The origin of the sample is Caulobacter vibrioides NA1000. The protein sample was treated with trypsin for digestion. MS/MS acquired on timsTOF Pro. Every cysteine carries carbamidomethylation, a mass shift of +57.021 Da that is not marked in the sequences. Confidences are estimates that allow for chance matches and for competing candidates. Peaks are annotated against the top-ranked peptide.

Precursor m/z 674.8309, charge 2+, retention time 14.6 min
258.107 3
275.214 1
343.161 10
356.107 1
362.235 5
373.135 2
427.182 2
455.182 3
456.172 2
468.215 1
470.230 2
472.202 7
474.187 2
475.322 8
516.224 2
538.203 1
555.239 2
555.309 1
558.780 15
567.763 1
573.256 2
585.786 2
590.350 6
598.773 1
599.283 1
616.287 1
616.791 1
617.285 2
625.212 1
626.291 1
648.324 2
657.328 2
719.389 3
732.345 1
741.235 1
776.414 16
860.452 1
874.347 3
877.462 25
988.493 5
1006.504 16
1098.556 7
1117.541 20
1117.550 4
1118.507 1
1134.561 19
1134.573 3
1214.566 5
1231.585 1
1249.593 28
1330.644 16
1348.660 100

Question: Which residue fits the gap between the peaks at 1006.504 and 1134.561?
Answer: Gap 128.057: glutamine (Q), residue mass 128.059.

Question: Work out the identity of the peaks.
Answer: y_3+ +SKK = 362.235, y_4+ +L = 475.322, y_5+ +D = 590.350, y_6+ +E = 719.389, y_7+ +G = 776.414, y_8+ +T = 877.462, y_9+ +E = 1006.504, y_10+ +Q = 1134.561, y_11+ +D = 1249.593, b_3+ +VDQ = 343.161, b_4+ +E = 472.202, b_5+ +T = 573.256, b_8+ +GED = 874.347, y_9-H2O+ = 988.493, y_10-NH3+ = 1117.541, y_10-H2O++ = 558.780, y_11-H2O+ = 1231.585, y_11-H2O++ = 616.287, y_11-NH3++ = 616.791, b_4-NH3+ = 455.182, b_5-H2O+ = 555.239, parent+ = 1348.660, QE internal = 258.107, DQE internal = 373.135

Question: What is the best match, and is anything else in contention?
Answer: VDQETGEDLSKK 99%

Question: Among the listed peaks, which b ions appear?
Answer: b3, b4, b5 and b8.

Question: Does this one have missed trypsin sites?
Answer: The chain stayed uncut after K11, which makes 1.

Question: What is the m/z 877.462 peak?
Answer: For m/z 877.462, the assignment is y_8+: the last 8 residues (TGEDLSKK), charge 1+.